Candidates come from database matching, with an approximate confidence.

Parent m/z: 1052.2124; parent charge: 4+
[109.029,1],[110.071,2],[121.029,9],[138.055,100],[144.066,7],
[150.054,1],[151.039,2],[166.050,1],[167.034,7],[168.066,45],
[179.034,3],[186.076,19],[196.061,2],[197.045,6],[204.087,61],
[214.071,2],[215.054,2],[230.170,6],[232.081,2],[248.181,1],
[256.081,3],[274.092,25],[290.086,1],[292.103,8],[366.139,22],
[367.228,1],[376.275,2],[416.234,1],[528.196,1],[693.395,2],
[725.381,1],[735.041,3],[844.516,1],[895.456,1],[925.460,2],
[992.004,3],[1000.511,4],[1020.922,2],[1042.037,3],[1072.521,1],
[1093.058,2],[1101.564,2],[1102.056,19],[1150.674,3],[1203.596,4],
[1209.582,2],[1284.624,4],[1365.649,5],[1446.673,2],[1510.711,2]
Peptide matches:
  (tmt)-HTEQAEFHVSDN(HexNAc4Hex5NeuAc2)K(tmt) via the M+1 peak (fairly high)
Modifications: a TMT 6/10/11-plex tag on the N-terminus, an N-glycan of composition HexNAc4Hex5NeuAc2 on N12 and a TMT 6/10/11-plex tag on K13
Calculated monoisotopic mass: 4203.7889 Da
Share of listed intensity explained: 84%
Stretches of unproven order: T2-Q4, A5-E6, V9-D11
Labelled peaks: 138.055 is HexNAc fragment oxonium; 204.087 is HexNAc oxonium; 168.066 is HexNAc-2H2O oxonium; 274.092 is NeuAc-H2O oxonium; 366.139 is HexHexNAc oxonium; 1102.056 is Y1++; 186.076 is HexNAc-H2O oxonium; 292.103 is NeuAc oxonium; 144.066 is HexNAc fragment oxonium; 230.170 is intact tag; 1365.649 is Y4++; 1000.511 is Y0++; 1284.624 is Y3++; 1203.596 is Y2++; 735.041 is Y1+++; 925.460 is b6; 1510.711 is b11; 1446.673 is Y5++; 376.275 is y1; 110.071 is imm. H; 1209.582 is b8; 367.228 is b1; 1072.521 is b7; 725.381 is b4; 528.196 is Hex2HexNAc oxonium

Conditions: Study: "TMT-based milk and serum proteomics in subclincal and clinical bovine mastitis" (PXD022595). Taxonomy: Bos taurus. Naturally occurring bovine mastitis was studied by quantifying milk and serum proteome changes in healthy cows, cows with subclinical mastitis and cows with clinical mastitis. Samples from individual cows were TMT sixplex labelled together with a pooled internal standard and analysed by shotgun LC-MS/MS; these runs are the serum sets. Experimental condition: material: serum. Protein digestion was performed with trypsin. Spectra from Q Exactive.